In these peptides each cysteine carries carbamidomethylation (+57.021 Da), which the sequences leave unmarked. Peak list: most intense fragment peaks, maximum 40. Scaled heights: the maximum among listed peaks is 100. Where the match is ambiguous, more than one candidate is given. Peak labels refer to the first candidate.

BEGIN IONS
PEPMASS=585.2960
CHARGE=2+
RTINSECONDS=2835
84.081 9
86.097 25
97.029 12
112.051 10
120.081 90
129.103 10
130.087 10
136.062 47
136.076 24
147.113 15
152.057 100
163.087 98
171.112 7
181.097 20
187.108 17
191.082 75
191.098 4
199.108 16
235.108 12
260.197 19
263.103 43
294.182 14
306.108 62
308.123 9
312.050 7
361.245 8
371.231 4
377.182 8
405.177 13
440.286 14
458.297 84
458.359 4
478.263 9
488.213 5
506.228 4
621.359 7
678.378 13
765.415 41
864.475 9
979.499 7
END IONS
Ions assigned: a1 163.087, imm(F) 120.081, y4 458.297, b1 191.082, b2 306.108, y7 765.415, imm(L/I) 86.097, imm(Y) 136.076, PT-H2O internal 181.097, y2 260.197, VS internal 187.108, PT internal 199.108, y1 147.113, y4-H2O 440.286, b3 405.177, y6 678.378, y1-NH3 130.087, y1-H2O 129.103, y8 864.475, imm(K-NH3) 84.081, SGY internal 308.123, y3 361.245, a3 377.182, y5 621.359, PT-CO internal 171.112
Best match: [+43.0058]-FDVSGYPTIK
Probability: 50%
Other possibilities: [+43.0058]-FDVSGYPTLK (50%)
Measured neutral mass: 1168.577 Da

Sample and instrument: Sample species: Homo sapiens. The sample: material: lung tissue; clinical group: lung squamous cell carcinoma tumor; method: label-free LC-MS/MS, Q Exactive, basic reversed-phase fractionation; fraction: bRPLC fraction 05. The proteins underwent trypsin digestion. Peptide fragmentation: HCD.